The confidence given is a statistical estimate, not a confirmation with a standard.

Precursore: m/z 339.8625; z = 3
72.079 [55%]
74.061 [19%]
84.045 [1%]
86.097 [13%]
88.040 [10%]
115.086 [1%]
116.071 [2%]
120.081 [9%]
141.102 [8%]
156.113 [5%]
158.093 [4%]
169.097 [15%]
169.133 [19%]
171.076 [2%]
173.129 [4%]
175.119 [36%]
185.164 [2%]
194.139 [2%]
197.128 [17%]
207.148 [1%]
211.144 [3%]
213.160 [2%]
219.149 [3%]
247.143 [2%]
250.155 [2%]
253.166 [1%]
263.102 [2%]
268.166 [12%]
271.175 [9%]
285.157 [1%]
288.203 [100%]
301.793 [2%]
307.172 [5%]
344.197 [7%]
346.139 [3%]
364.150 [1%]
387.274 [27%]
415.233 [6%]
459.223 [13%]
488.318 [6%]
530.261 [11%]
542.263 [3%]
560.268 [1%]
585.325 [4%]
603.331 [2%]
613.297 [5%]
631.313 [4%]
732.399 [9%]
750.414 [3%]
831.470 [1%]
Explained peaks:
m/z 288.203: y2
m/z 72.079: Imm-V
m/z 175.119: y1
m/z 387.274: y3
m/z 169.133: PV-CO internal
m/z 74.061: Imm-T
m/z 197.128: PV internal
m/z 169.097: b2
m/z 459.223: PVFD internal
m/z 86.097: Imm-L/I
m/z 268.166: b3
m/z 530.261: b5
m/z 88.040: Imm-D
m/z 120.081: Imm-F
m/z 732.399: y6-H2O
m/z 271.175: y2-NH3
m/z 141.102: a2
m/z 344.197: PVF internal
m/z 488.318: y4
m/z 415.233: b4
m/z 613.297: b6-H2O
m/z 631.313: b6
m/z 158.093: y1-NH3
m/z 750.414: y6
m/z 219.149: VF-CO internal
m/z 346.139: FDT-H2O internal
m/z 194.139: y3++
m/z 250.155: b3-H2O
m/z 185.164: VI-CO internal
m/z 263.102: FD internal
m/z 247.143: VF internal
m/z 213.160: VI internal
m/z 831.470: y7-H2O
m/z 560.268: PVFDT internal
m/z 364.150: FDT internal
Top candidate: APVFDTVIR
ID confidence: confident
PTMs: none | Molecular formula: C47H76N12O13 | Monoisotopic mass: 1016.5655 Da | Mass error: +0.2 ppm | Share of listed intensity explained: 92% | Bond coverage: 7 of 8 | Protein: alcohol dehydrogenase (SMACR_02442, A0A8S8ZTK0) | Species: Sordaria macrospora

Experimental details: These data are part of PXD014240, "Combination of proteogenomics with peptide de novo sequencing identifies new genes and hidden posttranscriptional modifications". Origin (species): Sordaria macrospora. Sample conditions: strain: R19027 (wild type); genotype: wild type; genome: PRJNA391581; material: mycelium; time: 7 days; medium: BMM liquid medium; method: trypsin digestion, pH 8. Digested with trypsin.